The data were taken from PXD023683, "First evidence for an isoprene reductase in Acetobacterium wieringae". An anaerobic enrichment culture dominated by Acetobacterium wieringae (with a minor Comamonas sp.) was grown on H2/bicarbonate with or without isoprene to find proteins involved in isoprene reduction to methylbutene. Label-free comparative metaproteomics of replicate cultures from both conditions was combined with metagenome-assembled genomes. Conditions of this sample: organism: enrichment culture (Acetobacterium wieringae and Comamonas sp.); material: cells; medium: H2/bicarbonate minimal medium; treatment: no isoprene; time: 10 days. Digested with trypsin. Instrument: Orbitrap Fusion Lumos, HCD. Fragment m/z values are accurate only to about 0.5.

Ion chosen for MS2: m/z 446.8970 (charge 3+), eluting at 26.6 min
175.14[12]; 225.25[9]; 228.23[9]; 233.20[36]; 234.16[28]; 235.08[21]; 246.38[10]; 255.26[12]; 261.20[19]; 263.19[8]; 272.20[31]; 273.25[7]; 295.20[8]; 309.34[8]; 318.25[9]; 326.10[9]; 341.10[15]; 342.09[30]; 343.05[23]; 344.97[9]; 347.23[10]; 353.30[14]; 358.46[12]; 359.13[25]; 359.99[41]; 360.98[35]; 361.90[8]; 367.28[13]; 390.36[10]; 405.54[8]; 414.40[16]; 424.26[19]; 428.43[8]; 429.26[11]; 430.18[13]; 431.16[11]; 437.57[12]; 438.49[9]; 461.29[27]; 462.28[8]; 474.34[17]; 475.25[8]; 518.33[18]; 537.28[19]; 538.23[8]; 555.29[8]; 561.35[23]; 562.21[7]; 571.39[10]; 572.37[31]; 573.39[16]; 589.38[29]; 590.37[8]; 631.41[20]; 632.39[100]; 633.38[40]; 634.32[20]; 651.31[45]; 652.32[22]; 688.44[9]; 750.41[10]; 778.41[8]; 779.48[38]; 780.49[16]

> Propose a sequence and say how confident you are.
NDHGINVQNLSK - firm

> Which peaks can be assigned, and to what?
b6 651.31 | y5-NH3 572.37 | y5 589.38 | y2 234.16 | y4 461.29 | b6 M+1 652.32 | b5 537.28 | b4 424.26 | y3 347.23 | y5-H2O 571.39 | b7 750.41 | b6^2+ 326.10 | y6^2+ 344.97 | y6 688.44 | y5 M+1 590.37 | y5^2+ 295.20 | y4 M+1 462.28 | b5 M+1 538.23 | y10^2+ 555.29

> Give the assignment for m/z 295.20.
That's y5^2+ at m/z 295.20, in other words the last 5 residues (QNLSK), charge 2+.